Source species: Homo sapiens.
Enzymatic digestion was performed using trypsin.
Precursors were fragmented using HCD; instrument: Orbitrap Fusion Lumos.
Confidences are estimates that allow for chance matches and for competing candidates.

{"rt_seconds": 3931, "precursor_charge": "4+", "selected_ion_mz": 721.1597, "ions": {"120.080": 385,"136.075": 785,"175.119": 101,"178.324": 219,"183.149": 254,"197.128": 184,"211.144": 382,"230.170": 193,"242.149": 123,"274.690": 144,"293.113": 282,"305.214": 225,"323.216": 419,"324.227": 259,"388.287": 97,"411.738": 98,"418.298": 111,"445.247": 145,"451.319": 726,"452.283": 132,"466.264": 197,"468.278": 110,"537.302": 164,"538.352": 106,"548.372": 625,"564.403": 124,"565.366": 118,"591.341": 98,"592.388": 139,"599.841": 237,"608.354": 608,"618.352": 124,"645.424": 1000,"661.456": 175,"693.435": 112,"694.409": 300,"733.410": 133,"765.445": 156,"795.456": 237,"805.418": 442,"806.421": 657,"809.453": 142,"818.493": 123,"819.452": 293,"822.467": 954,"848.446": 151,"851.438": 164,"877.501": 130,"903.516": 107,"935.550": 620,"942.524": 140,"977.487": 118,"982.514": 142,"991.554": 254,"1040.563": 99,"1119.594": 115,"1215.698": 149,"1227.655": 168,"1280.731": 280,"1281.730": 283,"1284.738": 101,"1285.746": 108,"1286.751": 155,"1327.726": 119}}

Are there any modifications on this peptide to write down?
Yes, the following: a TMTpro tag on the N-terminus and a TMTpro tag on K21.

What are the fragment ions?
* 451.319 = y1 +K[TMTpro]
* 548.372 = y2 +P
* 274.690 = y2++
* 645.424 = y3 +P
* 323.216 = y3++
* 903.516 = y6 +SGN
* 1119.594 = y8 +TD
* 452.283 = b1 +[TMTpro]-F
* 565.366 = b2 +L
* 694.409 = b3 +E
* 765.445 = b4 +A
* 822.467 = b5 +G
* 935.550 = b6 +I
* 1227.655 = b8 +YE
* 183.149 = internal PI-CO
* 197.128 = internal VP
* 211.144 = internal PI
* 242.149 = internal AGI
* 293.113 = internal YE
* 324.227 = internal PII
* 120.080 = immonium F
* 136.075 = immonium Y
* 305.214 = tag ion

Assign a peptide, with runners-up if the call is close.
  [TMTpro]-FLEAGIYEVPIIITDSGNPPK[TMTpro]: 0.99

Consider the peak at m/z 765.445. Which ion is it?
mz=765.445; ion=b4; description=the first 4 residues (FLEA), charge 1+

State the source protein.
Cadherin-2 (CDH2, P19022), residues 670 to 690.

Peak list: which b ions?
b1, b2, b3, b4, b5, b6 and b8.